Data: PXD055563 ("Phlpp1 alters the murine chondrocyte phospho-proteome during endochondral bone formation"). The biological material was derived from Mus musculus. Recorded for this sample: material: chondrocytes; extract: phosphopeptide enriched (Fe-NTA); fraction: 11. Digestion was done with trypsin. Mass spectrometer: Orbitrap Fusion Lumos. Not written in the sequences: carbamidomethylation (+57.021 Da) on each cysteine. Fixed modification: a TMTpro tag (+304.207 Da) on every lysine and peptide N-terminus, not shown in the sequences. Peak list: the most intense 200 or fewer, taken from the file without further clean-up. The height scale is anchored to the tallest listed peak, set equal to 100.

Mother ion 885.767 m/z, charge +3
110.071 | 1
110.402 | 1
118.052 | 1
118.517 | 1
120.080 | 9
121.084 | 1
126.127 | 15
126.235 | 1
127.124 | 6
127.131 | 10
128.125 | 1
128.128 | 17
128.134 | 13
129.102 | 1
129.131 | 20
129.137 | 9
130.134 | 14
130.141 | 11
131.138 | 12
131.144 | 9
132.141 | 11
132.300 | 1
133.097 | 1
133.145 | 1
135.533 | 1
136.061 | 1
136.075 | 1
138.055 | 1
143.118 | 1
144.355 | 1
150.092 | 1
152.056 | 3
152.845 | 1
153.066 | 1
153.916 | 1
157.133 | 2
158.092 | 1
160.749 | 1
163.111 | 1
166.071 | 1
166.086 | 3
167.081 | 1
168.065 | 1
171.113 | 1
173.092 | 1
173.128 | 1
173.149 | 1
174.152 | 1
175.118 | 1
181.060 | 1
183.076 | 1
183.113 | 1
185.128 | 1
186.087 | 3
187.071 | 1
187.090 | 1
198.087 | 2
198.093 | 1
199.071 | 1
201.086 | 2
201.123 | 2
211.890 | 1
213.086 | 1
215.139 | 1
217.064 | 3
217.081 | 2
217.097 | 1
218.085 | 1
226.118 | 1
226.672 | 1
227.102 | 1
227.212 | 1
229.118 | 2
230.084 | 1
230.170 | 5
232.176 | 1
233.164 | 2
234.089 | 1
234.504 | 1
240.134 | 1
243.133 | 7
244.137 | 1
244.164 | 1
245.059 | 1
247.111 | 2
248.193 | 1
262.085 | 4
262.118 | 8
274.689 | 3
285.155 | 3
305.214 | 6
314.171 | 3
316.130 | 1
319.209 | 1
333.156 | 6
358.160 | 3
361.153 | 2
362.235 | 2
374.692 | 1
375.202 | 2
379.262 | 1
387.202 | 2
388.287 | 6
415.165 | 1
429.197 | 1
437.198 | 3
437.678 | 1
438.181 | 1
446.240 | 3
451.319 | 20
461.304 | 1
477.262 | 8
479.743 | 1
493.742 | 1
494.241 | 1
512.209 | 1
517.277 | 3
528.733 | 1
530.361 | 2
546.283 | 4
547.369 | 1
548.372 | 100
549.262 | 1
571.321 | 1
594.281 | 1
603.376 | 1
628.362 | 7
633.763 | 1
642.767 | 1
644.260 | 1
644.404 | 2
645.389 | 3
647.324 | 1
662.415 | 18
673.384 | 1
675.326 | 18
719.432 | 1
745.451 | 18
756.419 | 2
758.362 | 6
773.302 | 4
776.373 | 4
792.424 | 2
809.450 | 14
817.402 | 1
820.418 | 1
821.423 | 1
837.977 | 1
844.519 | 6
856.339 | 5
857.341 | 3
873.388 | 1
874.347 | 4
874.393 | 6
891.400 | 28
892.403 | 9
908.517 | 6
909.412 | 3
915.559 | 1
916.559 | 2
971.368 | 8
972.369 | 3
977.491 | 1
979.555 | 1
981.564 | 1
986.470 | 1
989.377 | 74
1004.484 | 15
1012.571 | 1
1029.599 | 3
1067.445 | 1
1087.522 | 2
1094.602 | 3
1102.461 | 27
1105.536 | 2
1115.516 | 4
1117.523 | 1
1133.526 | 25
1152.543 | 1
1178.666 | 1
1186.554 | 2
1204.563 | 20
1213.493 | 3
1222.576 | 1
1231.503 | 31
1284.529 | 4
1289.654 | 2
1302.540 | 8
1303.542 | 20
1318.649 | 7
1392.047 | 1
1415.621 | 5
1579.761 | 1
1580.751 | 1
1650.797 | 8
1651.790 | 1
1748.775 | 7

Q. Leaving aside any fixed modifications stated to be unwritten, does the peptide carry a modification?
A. Yes, the peptide has phosphorylation on S3 and oxidation on M15.

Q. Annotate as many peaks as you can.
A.
y1 +K	451.32
y2 +P	548.37
y2^2+	274.69
y3 +N	662.42
y4 +M[+15.9949]	809.45
y5 +V	908.52
y6 +A	979.56
b1 +G	362.24
b2 +D	477.26
b3 +S[+79.9663]	644.26
b4 +E	773.30
b5 +T	874.35
b6 +D	989.38
b7 +L	1102.46
b8 +E	1231.50
b9 +A	1302.54
b10 +L	1415.62
y2-H2O	530.36
y3-H2O	644.40
y3-NH3	645.39
y4-CH4SO	745.45
y4-NH3	792.42
y5-CH4SO	844.52
y6-CH4SO	915.56
y7-CH4SO	1029.60
b3-H3PO4	546.28
b4-H3PO4	675.33
b5-H3PO4	776.37
b5-H2O	856.34
b6-H3PO4	891.40
b6-H2O	971.37
b7-H3PO4	1004.48
b8-H3PO4	1133.53
b8-H2O	1213.49
b9-H3PO4	1204.56
b9-H2O	1284.53
internal-AV-CO	143.12
internal-AL-CO	157.13
internal-NA-CO	158.09
internal-AV	171.11
internal-EA-CO	173.09
internal-EA-H2O	183.08
internal-AL	185.13
internal-NA	186.09
internal-TD-H2O	199.07
internal-EA	201.09
internal-DL-CO	201.12
internal-LE-CO	215.14
internal-TD	217.08
internal-DL	229.12
internal-M[+15.9949]N-CO	234.09
internal-LE	243.13
internal-VM[+15.9949]	247.11
internal-M[+15.9949]N	262.09
internal-FN	262.12
internal-NAV	285.16
internal-LEA	314.17
internal-FNA	333.16
internal-DLE	358.16
internal-VM[+15.9949]N	361.15
internal-LFN	375.20
internal-DLEA	429.20
internal-ALFN	446.24
imm F	120.08
tag ion	305.21
reporter	126.13
reporter	127.12
reporter	127.13
reporter	128.13
reporter	128.13
reporter	128.13
reporter	129.13
reporter	129.14
reporter	130.13
reporter	130.14
reporter	131.14
reporter	131.14
reporter	132.14
reporter	133.15
imm F isotope	121.08
internal-NA isotope	187.09
internal-TD isotope	218.09
internal-LE isotope	244.14
b5-H2O isotope	857.34
b6-H3PO4 isotope	892.40
b6-H2O isotope	972.37

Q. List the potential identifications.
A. GDS[+79.9663]ETDLEALFNAVM[+15.9949]NPK
Estimated probability: 99%
Other contenders: none

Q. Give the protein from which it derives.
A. Transcriptional coactivator YAP1 (Yap1, P46938), residues 44 to 61.